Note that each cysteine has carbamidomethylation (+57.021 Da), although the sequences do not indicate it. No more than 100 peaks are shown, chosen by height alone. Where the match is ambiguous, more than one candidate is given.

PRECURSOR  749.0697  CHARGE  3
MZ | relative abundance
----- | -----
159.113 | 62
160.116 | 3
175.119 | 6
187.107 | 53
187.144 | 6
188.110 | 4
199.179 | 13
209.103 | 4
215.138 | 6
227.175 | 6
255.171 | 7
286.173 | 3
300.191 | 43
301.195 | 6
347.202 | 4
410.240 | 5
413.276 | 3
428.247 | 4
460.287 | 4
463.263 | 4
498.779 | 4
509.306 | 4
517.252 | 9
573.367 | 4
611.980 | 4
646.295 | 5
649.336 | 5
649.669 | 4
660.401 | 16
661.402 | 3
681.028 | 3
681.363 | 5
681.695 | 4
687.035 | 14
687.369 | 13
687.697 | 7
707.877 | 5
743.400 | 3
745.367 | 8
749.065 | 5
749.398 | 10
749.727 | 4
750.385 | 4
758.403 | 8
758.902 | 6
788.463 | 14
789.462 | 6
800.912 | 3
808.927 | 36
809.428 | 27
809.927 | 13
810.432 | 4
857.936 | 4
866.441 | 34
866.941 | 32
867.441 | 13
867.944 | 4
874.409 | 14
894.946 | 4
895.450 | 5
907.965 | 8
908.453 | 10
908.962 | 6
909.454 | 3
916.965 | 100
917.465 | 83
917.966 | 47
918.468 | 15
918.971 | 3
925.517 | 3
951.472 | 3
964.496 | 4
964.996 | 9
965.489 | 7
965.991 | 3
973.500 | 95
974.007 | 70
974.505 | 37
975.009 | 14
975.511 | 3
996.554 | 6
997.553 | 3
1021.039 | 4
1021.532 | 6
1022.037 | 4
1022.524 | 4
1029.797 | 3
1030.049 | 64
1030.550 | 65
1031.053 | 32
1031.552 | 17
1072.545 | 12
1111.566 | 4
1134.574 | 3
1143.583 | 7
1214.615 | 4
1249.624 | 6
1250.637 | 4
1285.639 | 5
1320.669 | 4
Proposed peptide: SVLLTDTTFRDAHQSLLATR (0.99)
Formula: C97H161N29O32; Bond coverage: 15 of 19; Protein's organism: Bacillus atrophaeus; Precursor neutral mass: 2244.187 Da; Order taken from the database: S1-V2, F9-D11, A18-T19
Peak identities: 175.12 y1 +R, 347.20 y3 +AT, 460.29 y4 +L, 573.37 y5 +L, 660.40 y6 +S, 788.46 y7 +Q, 925.52 y8 +H, 463.26 y8^2, 996.55 y9 +A, 498.78 y9^2, 707.88 y12^2 +FRD, 758.40 y13^2 +T, 808.93 y14^2 +T, 866.44 y15^2 +D, 916.97 y16^2 +T, 973.50 y17^2 +L, 649.34 y17^3, 1030.05 y18^2 +L, 687.04 y18^3, 187.11 b2 +SV, 300.19 b3 +L, 413.28 b4 +L, 1320.67 b12, 857.94 y15-NH3^2, 907.97 y16-H2O^2, 908.45 y16-NH3^2, 964.50 y17-H2O^2, 965.00 y17-NH3^2, 1021.04 y18-H2O^2, 1021.53 y18-NH3^2, 159.11 a2, 743.40 p-NH3^3, 749.07 p^3, 187.14 internal-LT-CO, 199.18 internal-LL-CO, 209.10 internal-AH, 215.14 internal-LT, 227.18 internal-LL, 286.17 internal-LAT, 160.12 a2+i, 188.11 b2+i, 301.20 b3+i, 649.67 y17^3+i, 661.40 y6+i, 687.37 y18^3+i, 749.40 p^3+i, 749.73 p^3+2i, 758.90 y13^2+i, 789.46 y7+i, 809.43 y14^2+i, 809.93 y14^2+2i, 810.43 y14^2+3i, 866.94 y15^2+i, 867.44 y15^2+2i, 867.94 y15^2+3i, 908.96 y16-NH3^2+i, 917.47 y16^2+i, 917.97 y16^2+2i, 918.47 y16^2+3i, 965.49 y17-NH3^2+i, 965.99 y17-NH3^2+2i, 974.01 y17^2+i, 974.51 y17^2+2i, 975.01 y17^2+3i, 997.55 y9+i, 1022.04 y18-NH3^2+i, 1030.55 y18^2+i, 1031.05 y18^2+2i, 1031.55 y18^2+3i

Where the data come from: In terms of species, the sample is from Bacillus atrophaeus ATCC 9372. Digestion enzyme: trypsin. Acquisition instrument: Q Exactive HF.